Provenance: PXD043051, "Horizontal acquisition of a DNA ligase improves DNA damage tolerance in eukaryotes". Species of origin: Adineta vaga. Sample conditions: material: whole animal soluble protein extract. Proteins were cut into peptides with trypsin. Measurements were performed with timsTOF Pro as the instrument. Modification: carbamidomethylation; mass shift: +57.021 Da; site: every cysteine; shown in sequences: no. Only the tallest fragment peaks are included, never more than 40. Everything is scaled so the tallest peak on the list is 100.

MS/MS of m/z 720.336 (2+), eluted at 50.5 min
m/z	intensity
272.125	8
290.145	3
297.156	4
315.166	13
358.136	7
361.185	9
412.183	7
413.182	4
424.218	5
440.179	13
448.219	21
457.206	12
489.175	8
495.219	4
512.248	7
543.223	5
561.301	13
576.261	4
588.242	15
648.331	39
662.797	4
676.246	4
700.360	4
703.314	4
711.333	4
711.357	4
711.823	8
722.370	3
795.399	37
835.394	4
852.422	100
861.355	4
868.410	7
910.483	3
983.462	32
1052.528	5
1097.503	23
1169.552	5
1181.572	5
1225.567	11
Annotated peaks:
290.15: y2 +DR
361.19: y3 +A
448.22: y4 +S
561.30: y5 +L
648.33: y6 +S
795.40: y7 +F
852.42: y8 +G
983.46: y9 +M
1097.50: y10 +N
1225.57: y12 +GA
272.13: b3 +VDG
457.21: b5 +AN
588.24: b6 +M
835.39: y8-NH3
576.26: y11-NH3^2+
440.18: b5-NH3
861.36: b9-H2O
711.33: prec-H2O^2+
711.82: prec-NH3^2+
358.14: internal DGAN
Top candidate: VDGANMGFSLSADR 0.99
Matched intensity: 78%
Backbone bonds with an ion: 11 of 13